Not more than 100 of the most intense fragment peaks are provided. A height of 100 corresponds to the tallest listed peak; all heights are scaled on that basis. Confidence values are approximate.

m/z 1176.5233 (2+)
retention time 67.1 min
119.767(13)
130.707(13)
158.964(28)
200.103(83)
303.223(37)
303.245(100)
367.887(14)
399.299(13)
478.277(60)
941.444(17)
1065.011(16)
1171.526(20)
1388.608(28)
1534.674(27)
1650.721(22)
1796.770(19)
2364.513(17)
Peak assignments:
- b(2), 200.103
- y(4), 478.277
- y(8), 941.444
- y(10), 1171.526
- y(13), 1534.674
- y(15), 1796.770
Proposed peptide: AQLGEGFDFDTETFNSDGVFR (90%)
Elemental formula: C104H146N26O37
Calculated monoisotopic mass: 2351.0342 Da
Precursor mass error: -0.9 ppm
Intensity explained: 43%
Bonds covered: 6 of 20
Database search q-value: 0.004
Protein match: Photosystem II CP47 reaction center protein (psbB, P05429)
Position in protein: 424-444
Organism: Synechocystis sp.
Observed mass: 2351.032 Da
Residues the ladder does not order: A1-Q2, L3-G6, F7-D8, F9-T11, E12-T13, F14-D17, G18-R21

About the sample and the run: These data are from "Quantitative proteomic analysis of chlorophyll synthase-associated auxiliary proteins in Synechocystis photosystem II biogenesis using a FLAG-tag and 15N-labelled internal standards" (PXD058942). The biological source of the sample is Synechocystis sp. PCC 6803. Experimental condition: strain: FLAG-ChlG/ΔchlG/ΔhliC; genotype: FLAG-tagged ChlG, chlG deletion, hliC knockout; material: thylakoid membranes; treatment: high light (300 µmol photons m-2 s-1); time: 2 h high light; medium: BG11; extract: anti-FLAG pulldown of FLAG-ChlG complexes. Proteins were digested with trypsin. Instrument | Q Exactive HF.